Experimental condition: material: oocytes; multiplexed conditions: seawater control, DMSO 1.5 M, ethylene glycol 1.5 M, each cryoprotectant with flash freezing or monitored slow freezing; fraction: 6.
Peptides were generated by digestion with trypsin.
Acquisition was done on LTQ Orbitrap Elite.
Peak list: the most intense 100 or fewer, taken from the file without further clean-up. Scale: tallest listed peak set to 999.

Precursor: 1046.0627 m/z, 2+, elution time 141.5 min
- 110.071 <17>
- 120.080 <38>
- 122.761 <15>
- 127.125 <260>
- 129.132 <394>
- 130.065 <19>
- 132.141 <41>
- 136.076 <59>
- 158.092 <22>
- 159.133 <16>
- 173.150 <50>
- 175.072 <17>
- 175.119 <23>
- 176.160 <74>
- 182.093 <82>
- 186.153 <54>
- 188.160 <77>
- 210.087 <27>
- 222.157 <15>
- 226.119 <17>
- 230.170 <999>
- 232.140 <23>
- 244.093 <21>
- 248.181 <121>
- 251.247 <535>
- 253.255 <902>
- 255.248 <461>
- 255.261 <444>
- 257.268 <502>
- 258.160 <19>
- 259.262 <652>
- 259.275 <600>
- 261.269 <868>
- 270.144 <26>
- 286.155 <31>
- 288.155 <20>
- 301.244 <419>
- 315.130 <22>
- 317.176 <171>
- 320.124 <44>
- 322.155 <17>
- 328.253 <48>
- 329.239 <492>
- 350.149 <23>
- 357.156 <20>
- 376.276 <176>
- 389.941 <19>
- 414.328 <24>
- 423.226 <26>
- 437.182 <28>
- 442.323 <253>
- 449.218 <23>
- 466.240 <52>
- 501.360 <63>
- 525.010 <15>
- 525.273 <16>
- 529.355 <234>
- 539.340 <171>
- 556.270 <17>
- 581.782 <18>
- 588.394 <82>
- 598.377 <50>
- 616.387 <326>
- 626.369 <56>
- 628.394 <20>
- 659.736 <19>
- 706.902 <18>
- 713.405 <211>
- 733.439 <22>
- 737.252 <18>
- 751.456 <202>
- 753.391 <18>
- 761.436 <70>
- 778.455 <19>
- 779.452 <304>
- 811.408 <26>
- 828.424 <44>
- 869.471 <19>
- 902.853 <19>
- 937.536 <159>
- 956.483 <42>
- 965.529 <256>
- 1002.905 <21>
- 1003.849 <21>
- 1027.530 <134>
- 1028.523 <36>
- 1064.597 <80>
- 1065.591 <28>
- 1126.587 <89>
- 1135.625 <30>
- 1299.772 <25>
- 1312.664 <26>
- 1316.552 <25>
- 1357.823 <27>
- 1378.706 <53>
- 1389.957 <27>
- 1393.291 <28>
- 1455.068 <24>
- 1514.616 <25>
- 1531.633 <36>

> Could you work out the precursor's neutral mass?
(m/z − 1.00728) × 2 = 2090.111 Da.

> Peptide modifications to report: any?
Reportable modification: yes; a TMT 6/10/11-plex tag on the N-terminus and a TMT 6/10/11-plex tag on K14.

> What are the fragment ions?
127.13 tag reporter | 129.13 tag reporter | 136.08 immonium Y | 230.17 intact tag | 270.14 int LSS-H2O | 288.16 int LSS | 301.24 a1 | 315.13 int AQD | 329.24 b1 | 376.28 y1 | 414.33 a2 | 437.18 int SYW | 442.32 b2 | 449.22 int YWV | 501.36 a3 | 529.36 b3 | 539.34 y2 | 588.39 a4 | 598.38 b4-H2O | 616.39 b4 | 626.37 y3 | 713.41 y4 | 751.46 a5 | 761.44 b5-H2O | 779.45 b5 | 811.41 y5-NH3 | 828.42 y5 | 937.54 a6 | 956.48 y6 | 965.53 b6 | 1027.53 y7 | 1064.60 b7 | 1126.59 y8 | 1135.63 b8 | 1312.66 y9 | 1378.71 b10

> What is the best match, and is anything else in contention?
[+229.1629]-VLSSYWVAQDSSYK[+229.1629]
Estimated confidence: almost certain, 99%

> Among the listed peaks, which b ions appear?
b1, b2, b3, b4, b5, b6, b7, b8 and b10.